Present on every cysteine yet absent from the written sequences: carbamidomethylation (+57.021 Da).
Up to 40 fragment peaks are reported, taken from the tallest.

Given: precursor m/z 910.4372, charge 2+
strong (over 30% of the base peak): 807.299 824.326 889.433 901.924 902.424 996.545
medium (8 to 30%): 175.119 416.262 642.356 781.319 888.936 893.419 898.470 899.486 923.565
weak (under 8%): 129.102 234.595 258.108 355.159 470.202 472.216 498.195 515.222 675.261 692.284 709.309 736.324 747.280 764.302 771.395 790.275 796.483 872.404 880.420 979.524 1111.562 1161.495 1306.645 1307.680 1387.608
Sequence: (carb)-RGEEGHDPKEPEQLR (99%)
PTMs: carbamylation on the N-terminus
Protein match: Heterogeneous nuclear ribonucleoprotein A3 (HNRNPA3, P51991)
Species: Homo sapiens
Observed mass: 1818.860 Da
Order not fixed by the main ion series: R1-E4, G5-H6, P11-E12, Q13-L14
Marked peaks: 175.119 y1 | 416.262 y3 | 642.356 y5 | 771.395 y6 | 899.486 y7 | 996.545 y8 | 1111.562 y9 | 515.222 b4 | 709.309 b6 | 824.326 b7 | 979.524 y8-NH3 | 498.195 b4-NH3 | 692.284 b6-NH3 | 807.299 b7-NH3 | 1161.495 b10-NH3 | 1387.608 b12-NH3 | 901.924 parent-NH3^2 | 258.108 int EQ | 355.159 int PEQ | 902.424 parent-NH3^2+i

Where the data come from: Sample: Homo sapiens. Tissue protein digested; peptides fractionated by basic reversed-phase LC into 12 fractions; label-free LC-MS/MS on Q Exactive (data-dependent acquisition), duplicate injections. Recorded for this sample: material: lung tissue; clinical group: adjacent non-tumor lung; method: label-free LC-MS/MS, Q Exactive, basic reversed-phase fractionation; fraction: bRPLC fraction 11. Proteins were proteolysed with trypsin. The technique used to fragment the peptides was HCD.